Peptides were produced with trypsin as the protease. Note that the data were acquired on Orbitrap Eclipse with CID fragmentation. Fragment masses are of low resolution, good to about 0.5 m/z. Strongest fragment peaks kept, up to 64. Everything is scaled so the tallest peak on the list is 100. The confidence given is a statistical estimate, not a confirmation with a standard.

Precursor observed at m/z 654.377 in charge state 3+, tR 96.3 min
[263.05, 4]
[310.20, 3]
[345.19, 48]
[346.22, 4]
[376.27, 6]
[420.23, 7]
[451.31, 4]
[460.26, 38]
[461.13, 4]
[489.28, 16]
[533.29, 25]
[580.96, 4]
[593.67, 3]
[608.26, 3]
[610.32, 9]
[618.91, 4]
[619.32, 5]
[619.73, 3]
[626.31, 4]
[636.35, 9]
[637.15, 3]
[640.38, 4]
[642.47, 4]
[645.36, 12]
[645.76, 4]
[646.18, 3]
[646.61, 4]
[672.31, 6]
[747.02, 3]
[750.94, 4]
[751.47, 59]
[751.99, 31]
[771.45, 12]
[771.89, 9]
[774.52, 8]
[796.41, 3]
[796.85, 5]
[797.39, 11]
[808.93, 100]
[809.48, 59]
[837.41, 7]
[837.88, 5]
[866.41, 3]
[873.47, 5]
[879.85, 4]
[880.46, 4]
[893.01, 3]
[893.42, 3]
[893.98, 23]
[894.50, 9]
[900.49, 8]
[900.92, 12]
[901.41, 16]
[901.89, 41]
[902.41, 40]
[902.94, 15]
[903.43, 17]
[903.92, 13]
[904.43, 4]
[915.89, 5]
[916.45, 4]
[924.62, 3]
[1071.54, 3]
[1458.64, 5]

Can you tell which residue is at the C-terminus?
Arginine, written R.

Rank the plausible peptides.
(tmtpro)-DLLQVFLRPDDGIR (confident)

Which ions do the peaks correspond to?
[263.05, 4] [unknown]
[310.20, 3] [unknown]
[345.19, 48] [y3]
[346.22, 4] [unknown]
[376.27, 6] [unknown]
[420.23, 7] [b1]
[451.31, 4] [unknown]
[460.26, 38] [y4]
[461.13, 4] [y4 M+1]
[489.28, 16] [unknown]
[533.29, 25] [b2]
[580.96, 4] [unknown]
[593.67, 3] [unknown]
[608.26, 3] [unknown]
[610.32, 9] [unknown]
[618.91, 4] [unknown]
[619.32, 5] [unknown]
[619.73, 3] [unknown]
[626.31, 4] [unknown]
[636.35, 9] [b8-H2O++]
[637.15, 3] [unknown]
[640.38, 4] [unknown]
[642.47, 4] [unknown]
[645.36, 12] [b8++]
[645.76, 4] [unknown]
[646.18, 3] [unknown]
[646.61, 4] [unknown]
[672.31, 6] [y6]
[747.02, 3] [unknown]
[750.94, 4] [unknown]
[751.47, 59] [b10++]
[751.99, 31] [unknown]
[771.45, 12] [y13++]
[771.89, 9] [unknown]
[774.52, 8] [b4]
[796.41, 3] [unknown]
[796.85, 5] [unknown]
[797.39, 11] [unknown]
[808.93, 100] [b11++]
[809.48, 59] [unknown]
[837.41, 7] [b12++]
[837.88, 5] [unknown]
[866.41, 3] [unknown]
[873.47, 5] [b5]
[879.85, 4] [unknown]
[880.46, 4] [unknown]
[893.01, 3] [unknown]
[893.42, 3] [unknown]
[893.98, 23] [b13++]
[894.50, 9] [unknown]
[900.49, 8] [unknown]
[900.92, 12] [unknown]
[901.41, 16] [unknown]
[901.89, 41] [unknown]
[902.41, 40] [unknown]
[902.94, 15] [unknown]
[903.43, 17] [unknown]
[903.92, 13] [unknown]
[904.43, 4] [unknown]
[915.89, 5] [unknown]
[916.45, 4] [unknown]
[924.62, 3] [unknown]
[1071.54, 3] [y9-NH3]
[1458.64, 5] [unknown]

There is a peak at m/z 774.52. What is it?
At m/z 774.52 the ion is b4, which denotes the first 4 residues (DLLQ), charge 1+.

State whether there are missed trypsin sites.
None were missed.

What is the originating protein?
Inosine-5'-monophosphate dehydrogenase (KY5_7218, A0A291QL50), residues 143 to 156 (other genes whose proteins hold it: 1).

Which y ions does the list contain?
y3, y4, y6 and y13.